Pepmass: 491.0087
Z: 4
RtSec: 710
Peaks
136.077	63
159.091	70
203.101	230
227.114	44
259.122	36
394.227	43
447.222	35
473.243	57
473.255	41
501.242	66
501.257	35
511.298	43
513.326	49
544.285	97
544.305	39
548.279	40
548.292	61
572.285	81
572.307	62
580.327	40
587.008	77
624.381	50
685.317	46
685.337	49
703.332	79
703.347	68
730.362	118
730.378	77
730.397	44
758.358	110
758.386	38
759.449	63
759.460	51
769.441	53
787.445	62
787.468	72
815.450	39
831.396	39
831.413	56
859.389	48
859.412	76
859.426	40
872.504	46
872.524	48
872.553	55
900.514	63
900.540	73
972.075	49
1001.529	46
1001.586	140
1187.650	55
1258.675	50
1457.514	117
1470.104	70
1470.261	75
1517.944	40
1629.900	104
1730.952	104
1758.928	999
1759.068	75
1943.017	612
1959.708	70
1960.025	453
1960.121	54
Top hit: LPREKYLTWASRQEPS
Conf.: 99%
Modifications: none; Calculated monoisotopic mass: 1960.0167 Da; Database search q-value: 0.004; Neutral mass: 1960.006 Da
Fragment annotation:
- 203.101: y2
- 703.332: y6
- 624.381: b5
- 787.445: b6
- 394.227: b6²⁺
- 900.540: b7
- 1001.586: b8
- 1187.650: b9
- 1258.675: b10
- 1629.900: b13
- 815.450: b13²⁺
- 1758.928: b14
- 685.317: y6-H2O
- 769.441: b6-H2O
- 759.449: a6
- 872.524: a7
- 1730.952: a14
- 501.242: internal SRQE
- 501.257: internal WASR
- 511.298: internal PREK
- 136.077: imm(Y)
- 159.091: imm(W)

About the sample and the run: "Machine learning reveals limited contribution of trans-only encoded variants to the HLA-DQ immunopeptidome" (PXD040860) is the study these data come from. The sample was taken from Homo sapiens. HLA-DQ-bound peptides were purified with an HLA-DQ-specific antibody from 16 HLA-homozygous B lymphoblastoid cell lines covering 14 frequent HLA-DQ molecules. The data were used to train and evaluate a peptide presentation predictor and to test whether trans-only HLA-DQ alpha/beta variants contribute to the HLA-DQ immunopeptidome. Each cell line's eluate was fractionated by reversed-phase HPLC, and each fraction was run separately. The sample: run type: fraction series; strain: IHW09072; material: HLA-homozygous B lymphoblastoid cells; medium: RPMI with 15% fetal bovine serum and sodium pyruvate; extract: HLA-DQ-bound peptides (SPVL3 antibody affinity eluate); fraction: RP-HPLC fraction 20. The experiment did not involve protease digestion of the sample. Tandem mass spectra were obtained on TripleTOF 5600.